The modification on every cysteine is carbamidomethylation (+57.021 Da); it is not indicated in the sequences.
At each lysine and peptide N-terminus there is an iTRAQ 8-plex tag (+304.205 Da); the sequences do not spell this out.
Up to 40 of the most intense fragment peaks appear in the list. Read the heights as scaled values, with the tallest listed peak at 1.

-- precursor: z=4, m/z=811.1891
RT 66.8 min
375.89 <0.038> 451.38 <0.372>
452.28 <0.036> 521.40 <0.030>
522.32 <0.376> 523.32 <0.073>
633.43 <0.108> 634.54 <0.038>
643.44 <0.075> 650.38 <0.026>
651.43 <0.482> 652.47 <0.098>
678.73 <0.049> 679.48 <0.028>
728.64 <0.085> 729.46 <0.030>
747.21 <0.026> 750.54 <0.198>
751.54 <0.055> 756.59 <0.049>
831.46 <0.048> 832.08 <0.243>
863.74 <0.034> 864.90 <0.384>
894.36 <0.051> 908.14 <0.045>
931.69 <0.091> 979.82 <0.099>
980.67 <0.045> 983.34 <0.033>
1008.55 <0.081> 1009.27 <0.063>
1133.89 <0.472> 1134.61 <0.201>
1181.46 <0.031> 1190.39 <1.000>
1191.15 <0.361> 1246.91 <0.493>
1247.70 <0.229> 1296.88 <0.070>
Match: AAEEPPCIIAVLCDLHDGLLVEAK (prob. 90%)
Modified residues: only the fixed ones
Formula: C129[13C]14H237N35[15N]2O43S2
Calculated monoisotopic mass: 3240.7348 Da
Precursor mass error: -2.3 ppm
Bonds covered: 8 of 23
Annotated peaks:
375.89: y4 2+
451.38: y1
452.28: y1 isotope
522.32: y2
523.32: y2 isotope
633.43: y3-H2O
634.54: y3-H2O isotope
651.43: y3
652.47: y3 isotope
728.64: y17 3+ or b11 2+
750.54: y4
751.54: y4 isotope
863.74: y5
864.90: b13 2+
894.36: y13 2+
1133.89: b18 2+
1190.39: b19 2+
1246.91: b20 2+

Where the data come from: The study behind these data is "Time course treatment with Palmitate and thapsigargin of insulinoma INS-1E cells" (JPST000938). The origin of the sample is Rattus rattus. Protease: trypsin. Mass spectrometer: LTQ Orbitrap Velos. Fragmentation method: CID. Fragment m/z values are accurate only to about 0.5.